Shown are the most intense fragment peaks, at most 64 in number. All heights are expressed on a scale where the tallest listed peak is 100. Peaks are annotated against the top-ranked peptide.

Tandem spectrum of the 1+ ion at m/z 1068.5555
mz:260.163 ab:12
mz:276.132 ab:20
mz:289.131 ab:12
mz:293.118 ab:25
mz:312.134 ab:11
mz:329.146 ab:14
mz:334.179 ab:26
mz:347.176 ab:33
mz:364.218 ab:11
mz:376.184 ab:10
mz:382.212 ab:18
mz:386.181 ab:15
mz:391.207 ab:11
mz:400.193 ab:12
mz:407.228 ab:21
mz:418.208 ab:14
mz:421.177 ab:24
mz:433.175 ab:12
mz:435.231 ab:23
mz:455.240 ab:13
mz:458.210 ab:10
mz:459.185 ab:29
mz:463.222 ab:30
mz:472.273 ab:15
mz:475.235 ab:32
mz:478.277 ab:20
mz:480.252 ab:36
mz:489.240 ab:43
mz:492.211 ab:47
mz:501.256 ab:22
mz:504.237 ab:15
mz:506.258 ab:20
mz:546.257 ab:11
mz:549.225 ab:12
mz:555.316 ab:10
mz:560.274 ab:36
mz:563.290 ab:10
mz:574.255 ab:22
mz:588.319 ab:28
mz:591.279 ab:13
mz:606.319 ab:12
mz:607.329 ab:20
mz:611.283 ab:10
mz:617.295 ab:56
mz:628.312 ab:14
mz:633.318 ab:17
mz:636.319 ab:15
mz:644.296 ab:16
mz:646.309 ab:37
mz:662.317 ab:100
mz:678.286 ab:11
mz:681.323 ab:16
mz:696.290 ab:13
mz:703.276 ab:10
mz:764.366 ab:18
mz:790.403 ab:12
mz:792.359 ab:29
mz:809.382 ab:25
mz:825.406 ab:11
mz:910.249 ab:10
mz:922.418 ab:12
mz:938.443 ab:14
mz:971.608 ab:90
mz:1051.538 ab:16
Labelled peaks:
y2 +QL: 260.163
y3 +F: 407.228
y4 +A: 478.277
y5 +Q: 606.319
b3 +GLY: 334.179
b4 +E: 463.222
b5 +Q: 591.279
b6 +A: 662.317
b7 +F: 809.382
b5-NH3: 574.255
b6-H2O: 644.296
b7-NH3: 792.359
a4: 435.231
a5: 563.290
prec-NH3: 1051.538
internal EQA: 329.146
internal QAF: 347.176
internal YEQ: 421.177
internal QAFQ: 475.235
internal YEQA: 492.211
Peptide call: GLYEQAFQL - 0.99
Calculated mass: 1067.5288 Da
Precursor mass error: +18.2 ppm
Share of listed intensity explained: 38%
Bond coverage: 5 of 8
Taxon: Homo sapiens
Precursor neutral mass: 1067.548 Da
Order not fixed by the main ion series: G1-Y3, Q8-L9

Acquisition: The sample was taken from Homo sapiens. Experimental condition: material: pancreatic islets; clinical group: non-diabetic donor; treatment: none (untreated); extract: HLA class I-bound peptides (W6/32 immunoprecipitation). Digestion enzyme: none used. Instrument = timsTOF SCP.